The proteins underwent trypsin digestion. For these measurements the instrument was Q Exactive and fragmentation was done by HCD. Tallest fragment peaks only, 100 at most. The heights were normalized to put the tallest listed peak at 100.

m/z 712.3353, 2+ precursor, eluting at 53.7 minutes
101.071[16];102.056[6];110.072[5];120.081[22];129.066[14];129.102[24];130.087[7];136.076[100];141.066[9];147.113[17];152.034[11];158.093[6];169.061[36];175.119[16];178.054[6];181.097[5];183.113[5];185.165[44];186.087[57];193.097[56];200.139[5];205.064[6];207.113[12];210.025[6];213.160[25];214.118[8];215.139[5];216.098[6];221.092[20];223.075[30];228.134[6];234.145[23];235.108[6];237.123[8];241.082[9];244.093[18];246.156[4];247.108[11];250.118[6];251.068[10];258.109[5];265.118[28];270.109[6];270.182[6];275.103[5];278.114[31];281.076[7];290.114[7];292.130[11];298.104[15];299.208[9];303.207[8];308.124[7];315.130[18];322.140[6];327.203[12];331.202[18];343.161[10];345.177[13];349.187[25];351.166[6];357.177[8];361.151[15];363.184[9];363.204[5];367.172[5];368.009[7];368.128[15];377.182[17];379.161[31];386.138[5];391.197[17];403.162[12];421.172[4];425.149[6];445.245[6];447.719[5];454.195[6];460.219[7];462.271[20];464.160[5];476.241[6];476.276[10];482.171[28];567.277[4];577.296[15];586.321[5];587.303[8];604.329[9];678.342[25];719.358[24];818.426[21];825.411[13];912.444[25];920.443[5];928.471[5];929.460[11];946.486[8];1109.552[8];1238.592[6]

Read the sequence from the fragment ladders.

The precursor, m/z 712.3353 with charge state 2+, has neutral mass 1422.656 Da.

For the y series, read from the C-terminus and start from water plus a proton (19.018):
y1 147.113: +128.095 = K
y2 234.145: +87.032 = S
y3 363.184: +129.039 = E
y4 476.276: +113.092 = L/I
y5 604.329: +128.053 = Q
y6 719.358: +115.029 = D
y7 818.426: +99.068 = V
y8 946.486: +128.060 = Q
y9 1109.552: +163.066 = Y
y10 1238.592: +129.040 = E
Taking the last y ion from MH+ leaves 185.07 = a gap that could be A + N, or G + Q

b series read N-terminus first; origin at a proton (1.007):
b2 186.087: +185.080 = a gap that could be A + N, or G + Q
b3 315.130: +129.043 = E

Partial sequence: [185.080 Da]EYQVDQLESK. Each L may be isoleucine.

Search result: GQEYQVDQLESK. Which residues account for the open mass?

- GQ: calculated 185.080, observed 185.080
Calculated mass 1422.663 Da; observed 1422.656 Da.

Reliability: probable
What each peak is:
- y1, 147.113
- y2, 234.145
- y3, 363.184
- y4, 476.276
- y5, 604.329
- y6, 719.358
- y7, 818.426
- y8, 946.486
- y9, 1109.552
- y10, 1238.592
- b2, 186.087
- b3, 315.130
- y1-H2O, 129.102
- y1-NH3, 130.087
- y3-H2O, 345.177
- y5-H2O, 586.321
- y5-NH3, 587.303
- y8-H2O, 928.471
- y8-NH3, 929.460
- b2-NH3, 169.061
- b3-NH3, 298.104
- a2, 158.093
- internal QVD, 343.161
- internal DQL, 357.177
- internal YQV, 391.197
- internal QEY-H2O, 403.162
- internal QEY, 421.172
- Imm-Q, 101.071
- Imm-E, 102.056
- Imm-Y, 136.076